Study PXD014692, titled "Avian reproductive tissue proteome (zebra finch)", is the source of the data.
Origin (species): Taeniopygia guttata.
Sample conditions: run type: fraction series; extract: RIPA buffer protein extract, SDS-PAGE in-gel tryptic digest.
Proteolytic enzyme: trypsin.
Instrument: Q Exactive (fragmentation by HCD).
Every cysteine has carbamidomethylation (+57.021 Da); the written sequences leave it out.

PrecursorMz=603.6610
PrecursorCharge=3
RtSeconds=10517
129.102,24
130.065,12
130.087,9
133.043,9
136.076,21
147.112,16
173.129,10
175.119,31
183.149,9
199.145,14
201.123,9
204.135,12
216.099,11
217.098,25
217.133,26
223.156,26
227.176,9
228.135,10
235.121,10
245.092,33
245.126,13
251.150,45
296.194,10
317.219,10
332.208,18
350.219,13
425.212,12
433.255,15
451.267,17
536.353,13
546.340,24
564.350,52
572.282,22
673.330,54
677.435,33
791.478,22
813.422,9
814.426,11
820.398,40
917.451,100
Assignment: HLVTLLNTPFTFSYR
Match probability: 0.99
Modifications: none
Mass error: -0.5 ppm
Explained intensity: 75%
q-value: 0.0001
Measured neutral mass: 1807.961 Da
Order not fixed by the main ion series: H1-L2, S13-Y14
Peak labels:
136.076  imm. Y
173.129  internal-VT-CO
175.119  y1
201.123  internal-VT
216.099  internal-NT
217.133  b4-H2O++
223.156  a2
227.176  internal-LL
228.135  internal-LN
245.126  internal-PF
251.150  b2
332.208  b3-H2O
350.219  b3
425.212  y3
433.255  b4-H2O
451.267  b4
536.353  a5
546.340  b5-H2O
564.350  b5
572.282  y4
673.330  y5
677.435  b6
791.478  b7
820.398  y6
917.451  y7